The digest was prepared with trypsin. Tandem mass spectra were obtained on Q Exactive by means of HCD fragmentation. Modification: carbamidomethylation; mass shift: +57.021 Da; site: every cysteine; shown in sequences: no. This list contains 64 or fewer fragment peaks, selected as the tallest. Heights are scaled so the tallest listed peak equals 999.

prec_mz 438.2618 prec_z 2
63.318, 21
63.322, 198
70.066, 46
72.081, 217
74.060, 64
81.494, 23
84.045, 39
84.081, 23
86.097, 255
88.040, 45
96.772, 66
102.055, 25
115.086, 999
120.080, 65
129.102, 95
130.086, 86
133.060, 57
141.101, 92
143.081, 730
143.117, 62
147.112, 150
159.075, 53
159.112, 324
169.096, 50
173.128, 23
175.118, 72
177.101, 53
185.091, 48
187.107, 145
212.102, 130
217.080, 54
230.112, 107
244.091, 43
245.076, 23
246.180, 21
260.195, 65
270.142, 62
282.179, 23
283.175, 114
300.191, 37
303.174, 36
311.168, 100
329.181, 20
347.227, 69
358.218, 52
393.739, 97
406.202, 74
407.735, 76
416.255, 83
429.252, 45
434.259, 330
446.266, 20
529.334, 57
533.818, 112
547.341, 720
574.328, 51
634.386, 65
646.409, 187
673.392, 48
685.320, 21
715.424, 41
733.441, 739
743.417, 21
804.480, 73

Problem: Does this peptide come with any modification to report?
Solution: Negative.

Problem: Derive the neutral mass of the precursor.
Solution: M = (m/z − 1.00728) × 2 = 874.509 Da.

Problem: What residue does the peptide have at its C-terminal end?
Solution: K (lysine).

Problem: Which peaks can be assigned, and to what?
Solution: 147.112 -> y1 +K; 260.195 -> y2 +L; 347.227 -> y3 +S; 434.259 -> y4 +S; 547.341 -> y5 +L; 646.409 -> y6 +V; 733.441 -> y7 +S; 804.480 -> y8 +A; 143.081 -> b2 +AA; 230.112 -> b3 +S; 329.181 -> b4 +V; 129.102 -> y1-H2O; 130.086 -> y1-NH3; 529.334 -> y5-H2O; 715.424 -> y7-H2O; 358.218 -> y7-H2O 2+; 393.739 -> y8-H2O 2+; 212.102 -> b3-H2O; 311.168 -> b4-H2O; 115.086 -> a2; 429.252 -> prec-H2O 2+; 159.075 -> internal AS; 159.112 -> internal SV-CO; 169.096 -> internal SV-H2O; 187.107 -> internal SV; 282.179 -> internal SVL-H2O; 300.191 -> internal SVL; 72.081 -> immonium V; 84.081 -> immonium K-NH3; 86.097 -> immonium L/I

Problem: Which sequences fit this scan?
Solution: AASVLSSLK
Estimated probability: 0.99

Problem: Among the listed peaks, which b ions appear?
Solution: b2, b3 and b4.

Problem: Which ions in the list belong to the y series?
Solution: y1, y2, y3, y4, y5, y6, y7 and y8.

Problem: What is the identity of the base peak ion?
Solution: m/z 115.086 represents a2, namely the first 2 residues (AA), charge 1+, minus CO.